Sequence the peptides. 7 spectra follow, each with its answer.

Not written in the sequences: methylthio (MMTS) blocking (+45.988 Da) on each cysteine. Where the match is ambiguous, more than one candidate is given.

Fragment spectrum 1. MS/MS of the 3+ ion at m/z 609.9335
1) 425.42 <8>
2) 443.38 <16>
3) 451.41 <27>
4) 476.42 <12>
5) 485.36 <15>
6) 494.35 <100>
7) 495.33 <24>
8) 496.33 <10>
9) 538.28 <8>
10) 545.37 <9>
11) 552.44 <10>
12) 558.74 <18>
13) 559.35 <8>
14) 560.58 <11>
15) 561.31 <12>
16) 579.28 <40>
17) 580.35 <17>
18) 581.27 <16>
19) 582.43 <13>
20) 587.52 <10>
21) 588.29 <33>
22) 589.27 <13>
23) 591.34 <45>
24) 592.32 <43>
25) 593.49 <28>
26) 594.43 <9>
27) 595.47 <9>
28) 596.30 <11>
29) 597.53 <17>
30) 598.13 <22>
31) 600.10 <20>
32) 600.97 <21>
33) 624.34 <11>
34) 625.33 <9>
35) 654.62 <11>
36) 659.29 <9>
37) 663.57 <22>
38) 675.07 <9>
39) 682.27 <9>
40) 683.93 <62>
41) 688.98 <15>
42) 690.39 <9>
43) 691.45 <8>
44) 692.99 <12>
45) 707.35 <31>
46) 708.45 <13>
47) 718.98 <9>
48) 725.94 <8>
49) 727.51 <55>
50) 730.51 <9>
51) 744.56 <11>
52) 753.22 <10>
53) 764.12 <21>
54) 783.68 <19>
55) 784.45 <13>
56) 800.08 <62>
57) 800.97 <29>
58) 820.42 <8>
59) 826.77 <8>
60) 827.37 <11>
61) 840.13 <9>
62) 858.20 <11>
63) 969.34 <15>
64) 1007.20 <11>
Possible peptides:
- EMLSYSFCLQQFER selected as M+1 (prob. 99%)
Ion assignments: y3 451.41; y7 2+ 485.36; y8 2+ 558.74; y4 579.28; y4 isotope 580.35; b5 624.34; y10 2+ 683.93; b11 2+ 688.98; y5 707.35; y5 isotope 708.45; y11 2+ 727.51; y6 820.42; y7 969.34

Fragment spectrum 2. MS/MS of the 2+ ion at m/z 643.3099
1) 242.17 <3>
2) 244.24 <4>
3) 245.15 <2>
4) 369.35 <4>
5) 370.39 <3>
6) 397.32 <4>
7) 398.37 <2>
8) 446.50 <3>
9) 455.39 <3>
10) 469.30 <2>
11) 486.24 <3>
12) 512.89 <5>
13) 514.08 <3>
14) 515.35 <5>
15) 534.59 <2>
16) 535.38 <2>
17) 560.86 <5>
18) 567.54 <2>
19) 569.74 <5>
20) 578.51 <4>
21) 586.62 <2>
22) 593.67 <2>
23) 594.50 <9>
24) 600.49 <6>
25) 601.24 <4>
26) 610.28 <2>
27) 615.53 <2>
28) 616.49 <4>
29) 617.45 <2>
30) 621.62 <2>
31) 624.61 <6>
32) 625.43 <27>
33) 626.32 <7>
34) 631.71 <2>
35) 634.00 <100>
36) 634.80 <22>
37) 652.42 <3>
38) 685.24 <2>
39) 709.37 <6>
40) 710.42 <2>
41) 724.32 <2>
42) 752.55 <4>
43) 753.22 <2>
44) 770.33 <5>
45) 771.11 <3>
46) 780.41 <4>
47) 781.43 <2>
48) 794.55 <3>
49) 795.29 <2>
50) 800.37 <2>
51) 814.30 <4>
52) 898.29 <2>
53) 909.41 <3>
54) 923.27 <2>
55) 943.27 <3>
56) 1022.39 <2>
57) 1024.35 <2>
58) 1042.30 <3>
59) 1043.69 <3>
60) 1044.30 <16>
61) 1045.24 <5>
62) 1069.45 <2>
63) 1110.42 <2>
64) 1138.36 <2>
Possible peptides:
- EMDEAGHQLVR selected as M+1 (prob. 99%)
Ion assignments: y3-H2O 369.35; y4 515.35; p-H2O 2+ 634.00; y5 652.42; y6 709.37; y6 isotope 710.42; b7 770.33; y7 780.41; y7 isotope 781.43; b8 898.29; y8 909.41

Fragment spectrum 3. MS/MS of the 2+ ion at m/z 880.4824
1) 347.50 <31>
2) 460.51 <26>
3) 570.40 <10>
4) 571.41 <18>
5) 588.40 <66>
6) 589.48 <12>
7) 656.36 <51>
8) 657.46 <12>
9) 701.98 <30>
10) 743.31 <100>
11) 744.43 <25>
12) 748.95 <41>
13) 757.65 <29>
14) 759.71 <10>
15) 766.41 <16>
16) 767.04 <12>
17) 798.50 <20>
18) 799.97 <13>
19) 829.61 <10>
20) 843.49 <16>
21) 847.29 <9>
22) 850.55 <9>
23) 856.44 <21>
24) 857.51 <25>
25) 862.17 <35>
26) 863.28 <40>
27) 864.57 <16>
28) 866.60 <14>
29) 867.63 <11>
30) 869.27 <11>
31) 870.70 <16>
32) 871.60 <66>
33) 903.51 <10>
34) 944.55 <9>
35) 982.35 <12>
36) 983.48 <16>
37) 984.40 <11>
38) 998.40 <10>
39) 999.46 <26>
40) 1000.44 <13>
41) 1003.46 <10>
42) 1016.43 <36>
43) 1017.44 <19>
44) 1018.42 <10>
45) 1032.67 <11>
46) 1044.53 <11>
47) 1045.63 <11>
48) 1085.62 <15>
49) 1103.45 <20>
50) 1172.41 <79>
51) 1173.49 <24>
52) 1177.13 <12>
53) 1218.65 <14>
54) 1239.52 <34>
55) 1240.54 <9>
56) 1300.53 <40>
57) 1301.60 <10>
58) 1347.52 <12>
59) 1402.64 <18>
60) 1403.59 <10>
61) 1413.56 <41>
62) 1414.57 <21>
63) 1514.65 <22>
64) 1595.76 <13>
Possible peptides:
- VVNVETNFISPDGIVR selected as M+1 (prob. 90%)
Ion assignments: y6 656.36; y6 isotope 657.46; y7 743.31; y7 isotope 744.43; y8 856.44; b8 903.51; b9-H2O 998.40; b9-NH3 999.46; b9-NH3 isotope 1000.44; y9 1003.46; b9 1016.43; b9 isotope 1017.44; b10 1103.45; y11 1218.65; y12 1347.52

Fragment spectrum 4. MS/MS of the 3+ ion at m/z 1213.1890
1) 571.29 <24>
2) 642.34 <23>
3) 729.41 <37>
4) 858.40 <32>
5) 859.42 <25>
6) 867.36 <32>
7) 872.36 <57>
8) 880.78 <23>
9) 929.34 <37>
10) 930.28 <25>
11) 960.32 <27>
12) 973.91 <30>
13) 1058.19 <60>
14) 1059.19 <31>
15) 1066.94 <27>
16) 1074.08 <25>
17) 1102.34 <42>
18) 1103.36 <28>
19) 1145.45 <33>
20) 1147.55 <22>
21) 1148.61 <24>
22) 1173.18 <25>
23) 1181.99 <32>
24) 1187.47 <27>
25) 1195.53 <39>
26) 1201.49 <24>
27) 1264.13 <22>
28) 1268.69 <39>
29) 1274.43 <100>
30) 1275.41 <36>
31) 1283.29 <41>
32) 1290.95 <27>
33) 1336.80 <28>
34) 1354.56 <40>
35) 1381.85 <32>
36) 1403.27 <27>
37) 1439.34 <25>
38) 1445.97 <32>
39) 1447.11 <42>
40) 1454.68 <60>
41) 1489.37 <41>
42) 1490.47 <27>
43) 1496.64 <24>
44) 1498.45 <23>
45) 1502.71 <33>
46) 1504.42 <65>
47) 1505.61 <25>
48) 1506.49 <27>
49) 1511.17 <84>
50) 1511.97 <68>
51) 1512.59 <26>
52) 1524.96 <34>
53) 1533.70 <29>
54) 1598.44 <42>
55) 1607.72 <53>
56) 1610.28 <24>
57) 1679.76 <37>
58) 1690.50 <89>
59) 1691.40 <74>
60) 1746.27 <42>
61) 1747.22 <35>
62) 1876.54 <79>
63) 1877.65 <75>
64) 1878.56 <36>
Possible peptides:
- VNGETDKKDDSGNETGIGEGETESEEAESAFYNK selected as M+1 (prob. 98%)
Ion assignments: y4 571.29; y5 642.34; y6 729.41; y7 858.40; b8 872.36; b17 2+ 880.78; y8 929.34; y8 isotope 930.28; b19 2+ 973.91; y9 1058.19; y9 isotope 1059.19; b21 2+ 1066.94; b10 1102.34; b10 isotope 1103.36; b23-H2O 2+ or b23-NH3 2+ 1173.18; b23 2+ 1181.99; y10 1187.47; y11 1274.43; y11 isotope 1275.41; b26 2+ 1354.56; y12 1403.27; y27 2+ 1447.11; b28 2+ 1454.68; b14 1489.37; b14 isotope 1490.47; b29 2+ 1498.45; y13 1504.42; y13 isotope 1505.61; y28 2+ 1511.17; b30 2+ 1533.70; y30-H2O 2+ 1610.28; y15 1690.50; y15 isotope 1691.40; y17 1876.54; y17 isotope 1877.65

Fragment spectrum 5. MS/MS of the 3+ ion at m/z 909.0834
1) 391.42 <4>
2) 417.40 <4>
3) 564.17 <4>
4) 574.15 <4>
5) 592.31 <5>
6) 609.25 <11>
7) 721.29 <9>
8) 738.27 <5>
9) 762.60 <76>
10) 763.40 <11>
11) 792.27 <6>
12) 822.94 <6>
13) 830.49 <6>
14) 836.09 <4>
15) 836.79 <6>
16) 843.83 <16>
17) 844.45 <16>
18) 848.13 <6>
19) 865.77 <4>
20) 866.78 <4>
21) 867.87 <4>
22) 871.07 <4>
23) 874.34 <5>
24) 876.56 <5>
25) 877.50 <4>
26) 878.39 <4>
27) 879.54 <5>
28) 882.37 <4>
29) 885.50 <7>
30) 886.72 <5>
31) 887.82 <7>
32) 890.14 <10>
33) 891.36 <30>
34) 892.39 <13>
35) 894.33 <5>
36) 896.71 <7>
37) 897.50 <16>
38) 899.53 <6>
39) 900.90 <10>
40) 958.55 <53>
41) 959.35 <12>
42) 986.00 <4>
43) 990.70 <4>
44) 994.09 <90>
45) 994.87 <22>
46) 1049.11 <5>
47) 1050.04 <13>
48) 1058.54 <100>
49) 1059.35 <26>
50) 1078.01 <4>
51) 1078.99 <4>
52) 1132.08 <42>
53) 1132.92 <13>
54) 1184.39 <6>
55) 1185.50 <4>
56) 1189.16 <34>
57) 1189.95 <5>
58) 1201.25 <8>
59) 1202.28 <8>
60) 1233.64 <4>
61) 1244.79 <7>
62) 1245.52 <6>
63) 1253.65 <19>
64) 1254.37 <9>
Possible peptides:
- AFENFEADNYPSGYTSTTERPTVK selected as M+1 (prob. 90%)
Ion assignments: b5 609.25; b6-NH3 721.29; b6 738.27; y14 2+ 762.60; b7-NH3 792.27; y7 830.49; y15 2+ 843.83; b16 2+ 897.50; y16 2+ 900.90; y17 2+ 958.55; y18 2+ 994.09; y19 2+ 1058.54; y20 2+ 1132.08; y21 2+ 1189.16; y22 2+ 1253.65

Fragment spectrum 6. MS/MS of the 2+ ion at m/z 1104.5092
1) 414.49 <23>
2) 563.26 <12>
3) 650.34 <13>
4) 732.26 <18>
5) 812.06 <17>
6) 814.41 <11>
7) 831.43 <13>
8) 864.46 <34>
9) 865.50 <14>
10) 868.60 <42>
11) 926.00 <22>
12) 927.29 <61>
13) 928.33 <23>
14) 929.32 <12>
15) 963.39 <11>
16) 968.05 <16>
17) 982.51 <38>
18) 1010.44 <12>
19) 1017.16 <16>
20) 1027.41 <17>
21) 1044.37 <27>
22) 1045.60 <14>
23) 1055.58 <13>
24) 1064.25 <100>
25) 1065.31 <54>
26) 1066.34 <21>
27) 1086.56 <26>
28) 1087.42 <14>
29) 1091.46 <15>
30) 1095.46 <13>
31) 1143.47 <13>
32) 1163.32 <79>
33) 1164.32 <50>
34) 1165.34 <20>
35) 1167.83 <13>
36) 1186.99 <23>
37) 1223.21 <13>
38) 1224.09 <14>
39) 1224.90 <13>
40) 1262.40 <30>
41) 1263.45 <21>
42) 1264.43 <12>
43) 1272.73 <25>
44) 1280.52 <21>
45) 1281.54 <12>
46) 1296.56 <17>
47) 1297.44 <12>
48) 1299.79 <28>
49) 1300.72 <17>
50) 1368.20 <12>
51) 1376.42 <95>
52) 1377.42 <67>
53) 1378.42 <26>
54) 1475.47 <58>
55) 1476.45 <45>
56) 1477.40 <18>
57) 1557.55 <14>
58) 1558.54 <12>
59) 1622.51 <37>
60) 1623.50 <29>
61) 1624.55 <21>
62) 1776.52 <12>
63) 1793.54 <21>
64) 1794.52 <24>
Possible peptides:
- NELDLFVNVVHCQSCPGIK selected as M+1 (prob. 99%)
Ion assignments: y5 563.26; b6 732.26; y15 2+ 868.60; y16 2+ 926.00; y8 or b8-H2O 927.29; y17 2+ 982.51; b9-NH3 1027.41; b9 1044.37; y9 1064.25; y9 isotope 1065.31; b10 1143.47; y10 1163.32; y10 isotope 1164.32; y11 1262.40; b11 1280.52; b11 isotope 1281.54; y12 1376.42; y12 isotope 1377.42; y13 1475.47; y13 isotope 1476.45; b13 1557.55; b13 isotope 1558.54; y14 1622.51; y14 isotope 1623.50; b15-NH3 1776.52; b15 1793.54; b15 isotope 1794.52

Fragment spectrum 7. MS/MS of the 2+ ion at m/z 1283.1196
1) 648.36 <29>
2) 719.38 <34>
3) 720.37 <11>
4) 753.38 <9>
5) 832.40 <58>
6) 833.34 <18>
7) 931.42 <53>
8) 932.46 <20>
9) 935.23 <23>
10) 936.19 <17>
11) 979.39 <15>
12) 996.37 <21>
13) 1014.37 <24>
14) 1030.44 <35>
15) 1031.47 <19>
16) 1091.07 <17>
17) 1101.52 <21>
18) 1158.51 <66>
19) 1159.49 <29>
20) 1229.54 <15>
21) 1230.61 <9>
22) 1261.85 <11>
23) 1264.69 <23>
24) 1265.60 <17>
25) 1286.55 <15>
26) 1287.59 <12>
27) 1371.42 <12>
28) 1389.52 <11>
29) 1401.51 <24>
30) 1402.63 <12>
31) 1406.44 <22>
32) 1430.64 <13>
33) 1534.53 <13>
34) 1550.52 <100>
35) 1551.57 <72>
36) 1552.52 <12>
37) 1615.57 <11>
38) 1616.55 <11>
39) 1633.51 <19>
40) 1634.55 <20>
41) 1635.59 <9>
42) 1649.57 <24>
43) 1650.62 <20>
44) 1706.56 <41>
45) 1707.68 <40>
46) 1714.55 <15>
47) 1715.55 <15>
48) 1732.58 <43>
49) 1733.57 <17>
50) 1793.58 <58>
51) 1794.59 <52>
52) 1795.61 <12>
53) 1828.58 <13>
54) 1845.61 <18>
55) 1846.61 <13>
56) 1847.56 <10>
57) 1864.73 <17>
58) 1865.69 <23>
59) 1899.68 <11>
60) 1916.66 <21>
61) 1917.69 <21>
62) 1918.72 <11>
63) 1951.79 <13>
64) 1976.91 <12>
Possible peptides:
- NGLVTAGSASGVCDGAGAVVLASEDAVK selected as M+1 (prob. 99%)
Ion assignments: y6 648.36; y7 719.38; y7 isotope 720.37; b9-H2O 753.38; y8 832.40; y8 isotope 833.34; y9 931.42; y9 isotope 932.46; b12-H2O 996.37; b12 1014.37; y10 1030.44; y10 isotope 1031.47; y24 2+ 1091.07; y11 1101.52; y12 1158.51; y12 isotope 1159.49; y13 1229.54; y13 isotope 1230.61; y14 1286.55; y14 isotope 1287.59; b16-NH3 1389.52; y15 1401.51; y15 isotope 1402.63; b16 1406.44; b18 1534.53; y16 1550.52; y16 isotope 1551.57; b19-H2O 1615.57; b19 1633.51; b19 isotope 1634.55; y17 1649.57; y17 isotope 1650.62; y18 1706.56; y18 isotope 1707.68; b20-H2O 1714.55; b20-H2O isotope 1715.55; b20 1732.58; b20 isotope 1733.57; y19 1793.58; y19 isotope 1794.59; b21-NH3 1828.58; b21 1845.61; b21 isotope 1846.61; y20 1864.73; y20 isotope 1865.69; b22-NH3 1899.68; b22 1916.66; b22 isotope 1917.69; y21 1951.79

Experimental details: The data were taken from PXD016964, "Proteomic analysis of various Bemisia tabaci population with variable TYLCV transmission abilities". The sample under study is from Bemisia tabaci. Sample conditions: material: whole adult insects; medium: cotton seedlings. Protein cleavage by trypsin. Data were collected on LTQ Orbitrap Velos. The fragment scans are low resolution (about ±0.5 m/z).